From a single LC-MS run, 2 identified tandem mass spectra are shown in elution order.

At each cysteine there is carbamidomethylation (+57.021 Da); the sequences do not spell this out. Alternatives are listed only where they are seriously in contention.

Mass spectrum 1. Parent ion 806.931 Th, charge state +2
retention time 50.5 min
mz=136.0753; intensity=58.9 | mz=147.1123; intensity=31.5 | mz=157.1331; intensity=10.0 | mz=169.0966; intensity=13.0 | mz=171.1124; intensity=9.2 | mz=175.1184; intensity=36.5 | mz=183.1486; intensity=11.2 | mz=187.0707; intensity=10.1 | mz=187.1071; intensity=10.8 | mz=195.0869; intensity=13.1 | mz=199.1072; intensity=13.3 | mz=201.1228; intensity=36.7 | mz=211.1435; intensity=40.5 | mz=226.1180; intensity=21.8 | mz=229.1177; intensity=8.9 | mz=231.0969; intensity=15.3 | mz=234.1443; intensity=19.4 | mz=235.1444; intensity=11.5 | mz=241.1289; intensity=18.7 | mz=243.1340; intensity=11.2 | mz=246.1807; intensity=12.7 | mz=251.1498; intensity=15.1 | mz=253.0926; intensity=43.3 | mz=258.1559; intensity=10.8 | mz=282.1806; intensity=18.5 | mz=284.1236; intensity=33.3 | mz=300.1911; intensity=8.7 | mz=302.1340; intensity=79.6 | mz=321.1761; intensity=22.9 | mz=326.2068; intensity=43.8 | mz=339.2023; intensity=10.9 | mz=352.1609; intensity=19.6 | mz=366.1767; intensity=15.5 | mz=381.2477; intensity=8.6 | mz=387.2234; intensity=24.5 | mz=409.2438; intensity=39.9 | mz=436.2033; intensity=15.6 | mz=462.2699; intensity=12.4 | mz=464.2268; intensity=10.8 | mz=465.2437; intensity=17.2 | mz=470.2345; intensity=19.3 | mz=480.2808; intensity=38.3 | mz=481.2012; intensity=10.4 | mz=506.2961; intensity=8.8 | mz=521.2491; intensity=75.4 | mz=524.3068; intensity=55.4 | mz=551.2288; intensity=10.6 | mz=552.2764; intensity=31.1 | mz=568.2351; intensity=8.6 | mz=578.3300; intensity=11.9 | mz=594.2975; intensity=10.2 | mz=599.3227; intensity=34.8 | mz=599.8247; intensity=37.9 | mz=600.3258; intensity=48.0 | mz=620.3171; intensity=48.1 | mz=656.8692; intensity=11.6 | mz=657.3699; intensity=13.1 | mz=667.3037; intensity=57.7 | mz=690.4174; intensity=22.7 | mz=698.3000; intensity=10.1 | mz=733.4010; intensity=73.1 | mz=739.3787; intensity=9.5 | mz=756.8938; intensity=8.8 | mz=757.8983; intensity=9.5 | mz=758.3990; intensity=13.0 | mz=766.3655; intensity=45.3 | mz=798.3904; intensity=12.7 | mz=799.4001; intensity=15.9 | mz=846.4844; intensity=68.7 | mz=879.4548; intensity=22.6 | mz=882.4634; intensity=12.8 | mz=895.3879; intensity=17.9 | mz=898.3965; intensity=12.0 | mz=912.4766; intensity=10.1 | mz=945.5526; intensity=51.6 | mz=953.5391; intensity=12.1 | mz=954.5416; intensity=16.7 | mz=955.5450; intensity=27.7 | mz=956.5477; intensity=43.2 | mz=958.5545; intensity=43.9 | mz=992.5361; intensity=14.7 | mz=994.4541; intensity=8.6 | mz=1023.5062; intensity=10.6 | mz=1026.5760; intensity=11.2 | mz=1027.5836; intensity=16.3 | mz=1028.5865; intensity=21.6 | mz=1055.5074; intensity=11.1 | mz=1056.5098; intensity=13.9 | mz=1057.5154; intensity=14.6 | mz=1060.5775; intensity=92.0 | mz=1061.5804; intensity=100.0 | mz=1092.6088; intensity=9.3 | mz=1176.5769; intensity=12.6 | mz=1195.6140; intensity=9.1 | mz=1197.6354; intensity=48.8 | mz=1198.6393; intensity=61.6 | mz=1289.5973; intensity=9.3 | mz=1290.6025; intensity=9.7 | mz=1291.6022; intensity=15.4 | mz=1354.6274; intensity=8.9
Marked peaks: b2-H2O (169.0966), y1 (175.1184), b2 (187.1071), y2-H2O (258.1559), b3-H2O (284.1236), b3 (302.1340), int(HDV) (352.1609), int(DIH) (366.1767), y4 (464.2268), int(IHDV) (465.2437), int(DIHD) (481.2012), y5 (521.2491), b5 (552.2764), y11++ (599.3227), y11++ isotope (599.8247), y11++ 2nd isotope (600.3258), y6 (620.3171), b6 (667.3037), y7 (733.4010), y14++ (756.8938), b7 (766.3655), y8 (846.4844), b8 (879.4548), y9 (945.5526), b9 (992.5361), y10 (1060.5775), y10 isotope (1061.5804), y11 (1197.6354), y11 isotope (1198.6393)
Putative peptide: VSDIHDVILVGGMTR at M+1 99%
Formula: C69H118N20O22S
Matched intensity: 48%
Observed mass: 1611.847 Da (M+1 peak)

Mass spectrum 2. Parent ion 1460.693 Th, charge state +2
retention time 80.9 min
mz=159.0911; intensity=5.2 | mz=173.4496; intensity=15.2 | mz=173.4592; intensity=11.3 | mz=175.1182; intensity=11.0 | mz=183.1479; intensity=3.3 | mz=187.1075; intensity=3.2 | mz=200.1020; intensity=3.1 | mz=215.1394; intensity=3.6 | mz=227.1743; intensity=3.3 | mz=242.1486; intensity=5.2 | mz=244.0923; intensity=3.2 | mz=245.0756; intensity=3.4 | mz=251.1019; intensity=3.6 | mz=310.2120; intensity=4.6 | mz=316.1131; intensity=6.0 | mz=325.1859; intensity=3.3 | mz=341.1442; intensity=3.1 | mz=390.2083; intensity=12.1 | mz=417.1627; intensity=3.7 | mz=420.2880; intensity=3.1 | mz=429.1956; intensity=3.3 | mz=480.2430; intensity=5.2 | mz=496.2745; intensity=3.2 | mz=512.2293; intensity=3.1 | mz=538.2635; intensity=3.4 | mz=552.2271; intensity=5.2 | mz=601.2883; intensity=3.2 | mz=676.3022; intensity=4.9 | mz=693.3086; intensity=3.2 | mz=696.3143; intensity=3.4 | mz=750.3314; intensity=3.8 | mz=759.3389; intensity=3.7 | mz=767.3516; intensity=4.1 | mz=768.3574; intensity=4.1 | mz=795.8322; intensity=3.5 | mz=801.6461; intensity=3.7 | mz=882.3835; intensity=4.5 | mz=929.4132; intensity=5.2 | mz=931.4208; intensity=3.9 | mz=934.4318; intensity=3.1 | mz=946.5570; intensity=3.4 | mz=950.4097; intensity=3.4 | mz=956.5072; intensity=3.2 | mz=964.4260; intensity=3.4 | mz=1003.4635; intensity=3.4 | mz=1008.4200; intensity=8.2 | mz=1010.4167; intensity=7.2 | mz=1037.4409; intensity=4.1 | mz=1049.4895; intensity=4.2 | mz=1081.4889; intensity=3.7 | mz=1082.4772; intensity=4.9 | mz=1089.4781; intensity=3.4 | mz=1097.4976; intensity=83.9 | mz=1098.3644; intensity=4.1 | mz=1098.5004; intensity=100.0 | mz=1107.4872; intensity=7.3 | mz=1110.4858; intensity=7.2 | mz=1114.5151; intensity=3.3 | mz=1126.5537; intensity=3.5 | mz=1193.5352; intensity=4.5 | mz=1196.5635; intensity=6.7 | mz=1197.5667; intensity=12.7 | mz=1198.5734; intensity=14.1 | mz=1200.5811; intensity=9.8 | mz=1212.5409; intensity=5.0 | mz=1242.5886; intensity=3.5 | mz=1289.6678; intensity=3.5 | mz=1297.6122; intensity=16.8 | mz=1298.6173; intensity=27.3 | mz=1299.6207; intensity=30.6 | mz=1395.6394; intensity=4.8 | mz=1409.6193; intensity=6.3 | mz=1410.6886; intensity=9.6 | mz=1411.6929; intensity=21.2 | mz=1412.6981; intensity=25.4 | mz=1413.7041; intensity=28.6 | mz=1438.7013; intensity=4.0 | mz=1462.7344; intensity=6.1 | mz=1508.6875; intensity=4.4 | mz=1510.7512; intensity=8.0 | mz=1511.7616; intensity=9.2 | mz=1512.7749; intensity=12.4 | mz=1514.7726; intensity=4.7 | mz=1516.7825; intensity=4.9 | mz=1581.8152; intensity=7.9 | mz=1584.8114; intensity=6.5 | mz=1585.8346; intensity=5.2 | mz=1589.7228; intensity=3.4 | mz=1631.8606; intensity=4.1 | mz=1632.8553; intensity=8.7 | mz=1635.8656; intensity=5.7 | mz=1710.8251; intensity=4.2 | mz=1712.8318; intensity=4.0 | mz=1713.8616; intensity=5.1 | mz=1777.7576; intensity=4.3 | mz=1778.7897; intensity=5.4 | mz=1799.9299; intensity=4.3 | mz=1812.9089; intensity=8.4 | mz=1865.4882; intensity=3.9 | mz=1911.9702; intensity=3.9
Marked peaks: y1 (175.1182), int(AED) (316.1131), y3 (390.2083), b4 (417.1627), int(LGEE) (429.1956), b6 (693.3086), b7 (750.3314), y7 (929.4132), b9 (1008.4200), b10-H2O (1089.4781), y9 (1097.4976), y9 isotope (1098.5004), b10 (1107.4872), y10 (1196.5635), y10 isotope (1197.5667), y10 2nd isotope (1198.5734), y22-NH3++ (1242.5886), y11 (1297.6122), y11 isotope (1298.6173), y23-H2O++ (1299.6207), y12 (1410.6886), y12 isotope (1411.6929), y12 2nd isotope (1412.6981), y12 3rd isotope (1413.7041)
Putative peptide: TAEDYLGEEVTEAVITVPAYFNDSQR at M+3 90%
Formula: C128H193N31O47
Matched intensity: 55%
Observed mass: 2919.371 Da (M+3 peak)

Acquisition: Enzymatic digestion was performed using trypsin. Measured on Orbitrap Fusion (HCD).